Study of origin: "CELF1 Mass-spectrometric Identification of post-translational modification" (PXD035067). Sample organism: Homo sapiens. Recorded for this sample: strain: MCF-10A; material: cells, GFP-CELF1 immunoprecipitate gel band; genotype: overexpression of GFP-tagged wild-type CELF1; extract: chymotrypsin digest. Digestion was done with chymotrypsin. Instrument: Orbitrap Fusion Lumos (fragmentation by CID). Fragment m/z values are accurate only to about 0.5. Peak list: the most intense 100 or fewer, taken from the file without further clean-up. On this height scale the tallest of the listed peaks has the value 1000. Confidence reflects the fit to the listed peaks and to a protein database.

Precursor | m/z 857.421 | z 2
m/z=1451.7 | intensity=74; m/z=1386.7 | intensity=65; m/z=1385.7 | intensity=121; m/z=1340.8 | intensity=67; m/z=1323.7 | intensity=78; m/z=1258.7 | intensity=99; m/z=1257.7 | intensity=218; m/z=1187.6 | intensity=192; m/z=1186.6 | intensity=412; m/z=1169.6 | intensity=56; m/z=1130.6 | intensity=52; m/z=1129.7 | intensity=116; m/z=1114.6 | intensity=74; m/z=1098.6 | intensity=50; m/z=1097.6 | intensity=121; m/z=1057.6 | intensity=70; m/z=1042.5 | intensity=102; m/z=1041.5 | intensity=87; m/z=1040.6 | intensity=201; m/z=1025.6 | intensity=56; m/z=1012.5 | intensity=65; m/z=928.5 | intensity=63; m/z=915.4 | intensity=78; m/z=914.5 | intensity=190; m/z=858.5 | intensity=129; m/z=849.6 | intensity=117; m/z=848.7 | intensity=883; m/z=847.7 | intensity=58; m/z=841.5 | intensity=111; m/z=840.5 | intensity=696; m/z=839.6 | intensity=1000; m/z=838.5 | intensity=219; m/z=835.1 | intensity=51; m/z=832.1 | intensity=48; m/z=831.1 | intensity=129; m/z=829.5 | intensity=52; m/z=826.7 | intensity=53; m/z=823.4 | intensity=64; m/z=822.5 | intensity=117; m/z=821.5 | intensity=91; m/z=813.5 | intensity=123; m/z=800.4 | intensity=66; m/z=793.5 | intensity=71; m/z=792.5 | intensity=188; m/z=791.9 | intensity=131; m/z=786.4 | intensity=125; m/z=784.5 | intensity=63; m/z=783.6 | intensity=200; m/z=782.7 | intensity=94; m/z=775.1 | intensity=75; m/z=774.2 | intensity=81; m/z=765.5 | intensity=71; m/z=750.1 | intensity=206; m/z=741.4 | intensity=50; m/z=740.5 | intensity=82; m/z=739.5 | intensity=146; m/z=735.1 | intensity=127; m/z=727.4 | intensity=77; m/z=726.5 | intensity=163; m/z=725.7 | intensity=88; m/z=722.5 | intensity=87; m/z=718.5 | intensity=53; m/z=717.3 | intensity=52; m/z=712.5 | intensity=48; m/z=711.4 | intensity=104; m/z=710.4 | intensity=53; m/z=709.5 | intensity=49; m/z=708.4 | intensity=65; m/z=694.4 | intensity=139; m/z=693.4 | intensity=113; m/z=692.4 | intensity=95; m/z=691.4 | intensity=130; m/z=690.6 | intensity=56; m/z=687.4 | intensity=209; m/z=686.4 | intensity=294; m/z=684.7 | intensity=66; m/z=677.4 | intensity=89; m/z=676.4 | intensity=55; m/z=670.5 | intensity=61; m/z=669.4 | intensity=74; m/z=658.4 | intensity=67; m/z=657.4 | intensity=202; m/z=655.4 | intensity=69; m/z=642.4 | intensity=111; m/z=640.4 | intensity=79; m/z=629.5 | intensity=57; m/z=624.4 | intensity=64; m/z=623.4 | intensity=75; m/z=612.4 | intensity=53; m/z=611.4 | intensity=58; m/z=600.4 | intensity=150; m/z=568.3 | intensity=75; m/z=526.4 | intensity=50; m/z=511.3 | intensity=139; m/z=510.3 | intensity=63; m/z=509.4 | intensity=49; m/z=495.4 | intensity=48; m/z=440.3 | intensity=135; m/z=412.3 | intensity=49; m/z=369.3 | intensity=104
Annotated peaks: y6 = 600.4, y7 = 657.4, y8 = 786.4, y9 = 914.5, y10 = 1042.5, y11 = 1129.7, y12 = 1186.6, y13 = 1257.7, y13^2 = 629.5, y15 = 1385.7, y15^2 = 693.4, y16^2 = 750.1, b9 = 800.4, b10 = 928.5, b11 = 1057.6, b12 = 1114.6, b14 = 1340.8, b16^2 = 735.1, b17^2 = 791.9, y7-17 = 640.4, y10-17 = 1025.6, y12-17 = 1169.6, b4-17 = 369.3, b5-17 = 440.3, b6-18 = 510.3, b6-17 = 511.3, b7-17 = 568.3, b8-17 = 655.4, b11-17 = 1040.6, b12-17 = 1097.6, b14-17 = 1323.7, b16-17 = 1451.7, precursor-18^2 = 848.7, y7 isotope = 658.4, y9 isotope = 915.4, b11-17 isotope = 1041.5, b12-17 isotope = 1098.6, y11 isotope = 1130.6, y12 isotope = 1187.6, y13 isotope = 1258.7, y15 isotope = 1386.7
Rank 1: QSIGAAGSQKEGPEGANL [0.99]
Formula: C70H116N22O28 | Theoretical neutral mass: 1712.8329 Da | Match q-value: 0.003 | Specificity: one end was not made by the enzyme